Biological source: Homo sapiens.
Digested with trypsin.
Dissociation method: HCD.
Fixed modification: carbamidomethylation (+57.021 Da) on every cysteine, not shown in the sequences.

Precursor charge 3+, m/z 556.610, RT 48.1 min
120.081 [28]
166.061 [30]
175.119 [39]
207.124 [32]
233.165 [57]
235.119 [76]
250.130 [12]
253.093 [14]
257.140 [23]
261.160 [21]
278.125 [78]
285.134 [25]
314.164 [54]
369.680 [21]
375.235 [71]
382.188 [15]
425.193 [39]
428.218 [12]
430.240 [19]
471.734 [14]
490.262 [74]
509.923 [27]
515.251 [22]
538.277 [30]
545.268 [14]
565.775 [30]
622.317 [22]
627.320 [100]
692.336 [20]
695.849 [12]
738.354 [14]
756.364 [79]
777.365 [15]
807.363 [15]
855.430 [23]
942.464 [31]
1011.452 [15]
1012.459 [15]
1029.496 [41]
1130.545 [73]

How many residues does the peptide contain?
Length: 14 residues.

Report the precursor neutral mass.
1666.808 Da, the result of (m/z minus 1.00728) times 3.

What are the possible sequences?
(+43.01)-PHFITSSVEHDSIR, 99%

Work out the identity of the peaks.
120.081 → imm(F)
175.119 → y1+
233.165 → int. FI-CO
250.130 → a2+
253.093 → int. HD
257.140 → int. HF-CO
261.160 → int. FI
278.125 → b2+
285.134 → int. HF
314.164 → y5++
369.680 → y6-H2O++
375.235 → y3+
425.193 → b3+
428.218 → y7++
471.734 → y8++
490.262 → y4+
509.923 → y13+++
515.251 → y9++
538.277 → b4+
565.775 → y10++
622.317 → y11++
627.320 → y5+
695.849 → y12++
738.354 → y6-H2O+
756.364 → y6+
855.430 → y7+
942.464 → y8+
1029.496 → y9+
1130.545 → y10+